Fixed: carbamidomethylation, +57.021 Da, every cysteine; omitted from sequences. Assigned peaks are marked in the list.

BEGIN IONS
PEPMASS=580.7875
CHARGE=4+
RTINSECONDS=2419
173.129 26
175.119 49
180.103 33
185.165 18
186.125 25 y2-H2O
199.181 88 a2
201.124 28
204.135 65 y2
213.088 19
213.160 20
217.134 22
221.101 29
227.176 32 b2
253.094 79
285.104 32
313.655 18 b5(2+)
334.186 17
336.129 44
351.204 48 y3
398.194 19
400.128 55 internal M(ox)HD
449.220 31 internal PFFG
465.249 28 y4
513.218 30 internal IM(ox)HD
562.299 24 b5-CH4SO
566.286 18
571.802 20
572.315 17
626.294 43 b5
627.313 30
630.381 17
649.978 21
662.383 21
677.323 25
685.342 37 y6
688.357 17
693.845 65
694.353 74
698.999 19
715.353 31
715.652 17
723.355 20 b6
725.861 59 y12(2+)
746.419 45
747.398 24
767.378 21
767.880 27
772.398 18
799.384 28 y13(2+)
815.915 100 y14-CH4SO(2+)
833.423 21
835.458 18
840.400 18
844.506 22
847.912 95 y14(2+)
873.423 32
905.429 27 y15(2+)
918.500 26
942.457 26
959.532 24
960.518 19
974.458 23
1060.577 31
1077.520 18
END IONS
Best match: IIM(ox)HDPFAM(ox)RPFFGYNFGK 99%
Modified residues: oxidation on M3 and oxidation on M9; Theoretical neutral mass: 2319.0969 Da; Precursor mass error: +10.3 ppm; Backbone bonds with an ion: 9 of 18; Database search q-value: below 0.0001; Protein match: Phosphoenolpyruvate carboxykinase, cytosolic [GTP] (PCK1, P35558); Location: 474-492

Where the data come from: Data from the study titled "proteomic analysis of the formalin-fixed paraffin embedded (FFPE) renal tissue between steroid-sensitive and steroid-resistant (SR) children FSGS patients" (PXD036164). Sample from Homo sapiens. Experimental condition: material: kidney biopsy, formalin-fixed paraffin-embedded; clinical group: focal segmental glomerulosclerosis (children). Digested with trypsin. Tandem mass spectra were obtained on Q Exactive HF by means of HCD fragmentation.